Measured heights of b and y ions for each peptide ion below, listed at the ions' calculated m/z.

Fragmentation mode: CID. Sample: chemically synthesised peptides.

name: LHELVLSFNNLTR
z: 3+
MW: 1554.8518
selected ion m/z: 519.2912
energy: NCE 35
mass/charge   Intensity       label
===================================
    175.119        28.9          y1
    195.129         5.9        y3++
    247.142         6.5        b4++
    251.150        13.9          b2
    252.150         4.7        y4++
    276.167        36.3          y2
    296.676         6.9        b5++
    309.172        15.2        y5++
    353.218        24.7        b6++
    380.193        17.6          b3
    382.706        50.8        y6++
    389.251        44.5          y3
    396.734        18.1        b7++
    426.222        60.7        y7++
    470.269        48.9        b8++
    482.764        80.5        y8++
    493.277        23.8          b4
    503.294        75.0          y4
    527.290        10.3        b9++
    532.298        13.7        y9++
    584.311        61.8       b10++
    592.345        67.6          b5
    617.337       100.0          y5
    640.854        77.7       b11++
    653.362        17.8       y11++
    691.377        33.1       b12++
    705.429        61.5          b6
    721.891        29.4       y12++
    764.405        27.6          y6
    792.461        35.4          b7
    851.437        27.2          y7
    939.530        14.0          b8
    964.521         1.4          y8
   1053.573         2.0          b9
   1063.589         0.7          y9
   1167.616         0.9         b10
   1176.674         0.5         y10

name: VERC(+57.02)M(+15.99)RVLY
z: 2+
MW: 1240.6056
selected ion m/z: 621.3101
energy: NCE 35
mass/charge   Intensity       label
===================================
    182.081         5.4          y1
    229.118         5.4          b2
    295.165         4.6          y2
    349.189         0.8        y5++
    385.219         8.3          b3
    394.234         5.2          y3
    424.697        31.8        b6++
    429.204         2.9        y6++
    474.231        12.9        b7++
    507.255       100.0        y7++
    530.773        83.7        b8++
    545.250        13.2          b4
    550.335        17.2          y4
    571.776        36.4        y8++
    692.285         6.9          b5
    697.370         3.7          y5
    848.387         2.6          b6
    857.401         7.2          y6
    947.455         2.7          b7
   1013.502         0.4          y7
   1060.539         7.1          b8

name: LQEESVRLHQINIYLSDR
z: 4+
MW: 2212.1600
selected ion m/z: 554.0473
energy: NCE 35
mass/charge   Intensity       label
===================================
    175.119         1.9          y1
    242.150         8.1          b2
    245.635         3.2        y4++
    290.146         1.3          y2
    327.166         6.6        y5++
    371.193         1.6          b3
    377.178        36.7          y3
    383.708         1.6        y6++
    407.551         7.0      b10+++
    420.223         0.1      y10+++
    421.722         0.5        b7++
    440.730         2.5        y7++
    445.246        12.5      b11+++
    457.917         0.3      y11+++
    483.260        26.0      b12+++
    490.262        61.3          y4
    497.272         1.7        y8++
    500.235         1.7          b4
    509.951         1.4      y12+++
    520.955        24.6      b13+++
    542.974         1.3      y13+++
    546.793         4.8        b9++
    561.301         1.1        y9++
    571.985         1.2      y14+++
    575.309         7.6      b14+++
    610.823        12.1       b10++
    613.004         3.8      b15+++
    614.999         5.0      y15+++
    629.831         1.6       y10++
    642.014         0.9      b16+++
    653.325        39.4          y5
    658.013        77.8      y16+++
    667.365         9.7       b11++
    680.357         0.1      b17+++
    686.336         0.7          b6
    686.373         0.7       y11++
    700.699        16.9      y17+++
    724.386        53.0       b12++
    764.423         1.2       y12++
    766.409         9.1          y6
    780.928       100.0       b13++
    842.437         0.2          b7
    862.460        29.7       b14++
    880.452         9.3          y7
    919.002         0.6       b15++
    921.995         0.5       y15++
    955.521         0.3          b8
    986.516         0.1       y16++
    993.536         0.7          y8
   1092.580         0.5          b9
   1121.595         0.1          y9
   1220.638         0.1         b10